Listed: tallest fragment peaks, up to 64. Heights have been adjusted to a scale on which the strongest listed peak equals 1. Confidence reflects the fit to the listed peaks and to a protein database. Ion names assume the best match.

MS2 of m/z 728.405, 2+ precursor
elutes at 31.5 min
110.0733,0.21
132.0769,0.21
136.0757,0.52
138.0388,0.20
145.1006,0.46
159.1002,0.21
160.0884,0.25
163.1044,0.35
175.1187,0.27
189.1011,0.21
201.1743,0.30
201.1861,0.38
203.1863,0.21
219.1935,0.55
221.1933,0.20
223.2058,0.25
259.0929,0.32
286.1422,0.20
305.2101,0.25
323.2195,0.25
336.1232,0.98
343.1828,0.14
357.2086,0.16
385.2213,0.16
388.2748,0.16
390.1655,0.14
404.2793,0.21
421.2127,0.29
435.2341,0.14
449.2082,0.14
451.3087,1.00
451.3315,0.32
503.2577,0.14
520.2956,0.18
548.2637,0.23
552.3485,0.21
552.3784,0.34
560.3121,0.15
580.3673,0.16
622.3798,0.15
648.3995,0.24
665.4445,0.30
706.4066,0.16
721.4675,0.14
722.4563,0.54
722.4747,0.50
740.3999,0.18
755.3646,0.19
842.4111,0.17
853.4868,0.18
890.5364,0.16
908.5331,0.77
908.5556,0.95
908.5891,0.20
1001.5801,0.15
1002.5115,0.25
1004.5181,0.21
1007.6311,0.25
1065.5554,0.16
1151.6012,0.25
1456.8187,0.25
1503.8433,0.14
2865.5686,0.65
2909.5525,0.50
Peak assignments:
* 336.12 = b3
* 908.56 = y5
* 136.08 = immonium Y
* 722.47 = y4
* 552.38 = y2
* 665.44 = y3
* 421.21 = a4
* 1007.63 = y6
* 548.26 = b5
* 552.35 = y7-NH3^2
* 286.14 = int. GDL
* 890.54 = y5-H2O
* 449.21 = b4
Call: YGDLVWGLTK[iTRAQ8plex]
Probability correct: 99%
Elemental formula: C62[13C]7H106N15[15N]O18; Calculated monoisotopic mass: 1454.8076 Da; Bonds covered: 6 of 9; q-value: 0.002; Order taken from the database: Y1-D3, T9-K10

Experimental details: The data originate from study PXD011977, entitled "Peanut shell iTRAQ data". Material from Arachis hypogaea was analysed. Digestion: trypsin. The data come from TripleTOF 5600.